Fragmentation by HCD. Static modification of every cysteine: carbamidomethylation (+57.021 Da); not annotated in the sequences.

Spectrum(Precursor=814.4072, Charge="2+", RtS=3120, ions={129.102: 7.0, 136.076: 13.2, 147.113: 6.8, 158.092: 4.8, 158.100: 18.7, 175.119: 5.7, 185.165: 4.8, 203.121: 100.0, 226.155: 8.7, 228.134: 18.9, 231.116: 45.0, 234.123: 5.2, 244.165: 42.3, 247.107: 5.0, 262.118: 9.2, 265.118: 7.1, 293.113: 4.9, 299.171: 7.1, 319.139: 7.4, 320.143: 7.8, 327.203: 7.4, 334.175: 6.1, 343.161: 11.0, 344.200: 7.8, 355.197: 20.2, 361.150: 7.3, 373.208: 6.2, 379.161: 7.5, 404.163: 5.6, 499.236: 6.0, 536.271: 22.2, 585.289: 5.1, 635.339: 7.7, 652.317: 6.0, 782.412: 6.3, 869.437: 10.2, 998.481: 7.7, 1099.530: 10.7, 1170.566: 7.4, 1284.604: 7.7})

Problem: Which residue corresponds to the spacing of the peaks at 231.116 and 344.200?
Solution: The gap comes to 113.084. The residue that fits is leucine or isoleucine (L/I), residue mass 113.084.

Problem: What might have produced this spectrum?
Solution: MVLNATESFVYEPK (0.99)

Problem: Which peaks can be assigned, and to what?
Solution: y1-18 (129.102), imm(Y) (136.076), y1 (147.113), a2 (203.121), y2-18 (226.155), int(LN) (228.134), b2 (231.116), y2 (244.165), int(YE-28) (265.118), int(YE) (293.113), int(LNA) (299.171), int(VLN) (327.203), int(SFV) (334.175), b3 (344.200), y3-18 (355.197), y3 (373.208), y4 (536.271), y5 (635.339), y6 (782.412), y7 (869.437), y8 (998.481), y9 (1099.530), y10 (1170.566), y11 (1284.604)

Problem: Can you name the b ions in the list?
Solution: b2 and b3.